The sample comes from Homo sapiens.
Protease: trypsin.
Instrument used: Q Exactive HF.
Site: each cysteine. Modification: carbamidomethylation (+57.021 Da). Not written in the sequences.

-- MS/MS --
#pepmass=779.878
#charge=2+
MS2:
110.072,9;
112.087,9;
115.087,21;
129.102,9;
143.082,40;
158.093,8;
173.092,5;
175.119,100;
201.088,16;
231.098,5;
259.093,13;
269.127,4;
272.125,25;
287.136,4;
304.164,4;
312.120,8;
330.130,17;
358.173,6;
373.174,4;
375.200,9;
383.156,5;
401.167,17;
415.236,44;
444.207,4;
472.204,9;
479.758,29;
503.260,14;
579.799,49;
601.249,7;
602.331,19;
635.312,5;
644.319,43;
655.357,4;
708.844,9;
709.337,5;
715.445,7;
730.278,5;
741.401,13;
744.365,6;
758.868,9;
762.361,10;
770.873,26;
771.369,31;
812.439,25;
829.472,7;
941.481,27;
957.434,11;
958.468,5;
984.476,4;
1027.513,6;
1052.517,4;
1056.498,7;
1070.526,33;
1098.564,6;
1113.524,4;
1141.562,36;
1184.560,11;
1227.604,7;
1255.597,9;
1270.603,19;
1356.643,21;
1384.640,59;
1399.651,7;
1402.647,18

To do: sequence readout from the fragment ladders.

The 2+ precursor at m/z 779.878 corresponds to a neutral mass of 1557.741 Da.

y ions: C-terminus first, starting mass water plus a proton (19.018):
y1 175.119: +156.101 = R
y2 304.164: +129.045 = E
y3 375.200: +71.036 = A
y4 503.260: +128.060 = Q
y5 602.331: +99.071 = V
y7 829.472: +227.141 = perhaps A + R, or L/I + N, or Q + V (order unknown)
Taking the last y ion from MH+ leaves 729.28 = a gap, left open

In the b series, reading runs from the N-terminus and begins at a proton (1.007):
b2 143.082: +142.075 = maybe A + A
b3 272.125: +129.043 = E
b4 401.167: +129.042 = E
b5 472.204: +71.037 = A
b6 601.249: +129.045 = E
b? 957.434: +356.185 = a gap, left open
b? 1056.498: +99.064 = V
b? 1184.560: +128.062 = Q
b? 1255.597: +71.037 = A
b? 1384.640: +129.043 = E
Gap between the last b ion and the whole peptide (MH+, less water): 156.10 = R

b 601.249 plus y 829.472 differs from the neutral mass plus two protons by 129.04 = E

That gives (142.075 Da)EEAEE(227.141 Da)VQAER; these steps do not settle the rest.

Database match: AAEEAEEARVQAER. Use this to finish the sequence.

Gap 142.075 -> AA (142.074)
Gap 227.141 -> AR (227.138)
Total: 1557.738 Da calculated, 1557.741 Da from the precursor.

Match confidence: 99%
Assignments:
* 112.09 = immonium R-NH3
* 115.09 = a2
* 143.08 = b2
* 158.09 = y1-NH3
* 173.09 = int. AE-CO
* 175.12 = y1
* 201.09 = int. AE
* 231.10 = int. EE-CO
* 259.09 = int. EE
* 272.13 = b3
* 287.14 = y2-NH3
* 304.16 = y2
* 312.12 = int. AEE-H2O
* 330.13 = int. AEE
* 358.17 = y3-NH3
* 373.17 = a4
* 375.20 = y3
* 383.16 = b4-H2O
* 401.17 = b4
* 415.24 = y7^2
* 444.21 = a5
* 472.20 = b5
* 479.76 = y8^2
* 503.26 = y4
* 579.80 = y10^2
* 601.25 = b6
* 602.33 = y5
* 635.31 = y11-H2O^2
* 644.32 = y11^2
* 708.84 = y12^2
* 741.40 = y6-NH3
* 744.37 = y13^2
* 770.87 = parent-H2O^2
* 771.37 = parent-NH3^2
* 812.44 = y7-NH3
* 829.47 = y7
* 941.48 = y8-NH3
* 957.43 = b9
* 1056.50 = b10
* 1070.53 = y9-NH3
* 1141.56 = y10-NH3
* 1184.56 = b11
* 1227.60 = a12
* 1255.60 = b12
* 1270.60 = y11-NH3
* 1356.64 = a13
* 1384.64 = b13
* 1399.65 = y12-NH3